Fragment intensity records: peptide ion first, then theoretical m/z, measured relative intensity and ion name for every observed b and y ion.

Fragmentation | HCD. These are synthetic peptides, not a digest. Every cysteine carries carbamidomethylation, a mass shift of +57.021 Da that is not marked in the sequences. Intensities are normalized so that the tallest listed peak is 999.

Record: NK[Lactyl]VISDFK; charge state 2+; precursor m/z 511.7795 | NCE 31
[
{"mz": 147.113, "i": 294} y1
{"mz": 294.181, "i": 732} y2
{"mz": 305.166, "i": 1} y5^2
{"mz": 315.166, "i": 999} b2
{"mz": 354.700, "i": 3} y6^2
{"mz": 365.193, "i": 20} b6^2
{"mz": 409.208, "i": 129} y3
{"mz": 414.235, "i": 298} b3
{"mz": 454.758, "i": 64} y7^2
{"mz": 496.240, "i": 331} y4
{"mz": 527.319, "i": 38} b4
{"mz": 609.324, "i": 578} y5
{"mz": 614.351, "i": 11} b5
{"mz": 708.393, "i": 835} y6
{"mz": 729.378, "i": 11} b6
{"mz": 908.509, "i": 75} y7
]

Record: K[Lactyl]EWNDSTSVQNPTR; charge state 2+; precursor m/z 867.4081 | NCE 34
[
{"mz": 175.119, "i": 460} y1
{"mz": 276.167, "i": 72} y2
{"mz": 330.166, "i": 999} b2
{"mz": 373.219, "i": 730} y3
{"mz": 487.262, "i": 509} y4
{"mz": 516.245, "i": 388} b3
{"mz": 615.321, "i": 472} y5
{"mz": 630.288, "i": 115} b4
{"mz": 714.389, "i": 306} y6
{"mz": 745.315, "i": 78} b5
{"mz": 801.421, "i": 538} y7
{"mz": 902.469, "i": 507} y8
{"mz": 989.501, "i": 923} y9
{"mz": 1104.528, "i": 811} y10
{"mz": 1218.571, "i": 903} y11
{"mz": 1404.650, "i": 847} y12
{"mz": 1533.693, "i": 177} y13
]

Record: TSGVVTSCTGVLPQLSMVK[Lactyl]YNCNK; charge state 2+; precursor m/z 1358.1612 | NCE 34
[
{"mz": 189.087, "i": 206} b2
{"mz": 246.108, "i": 542} b3
{"mz": 261.156, "i": 220} y2
{"mz": 345.177, "i": 999} b4
{"mz": 444.245, "i": 345} b5
{"mz": 1042.502, "i": 292} y17^2
]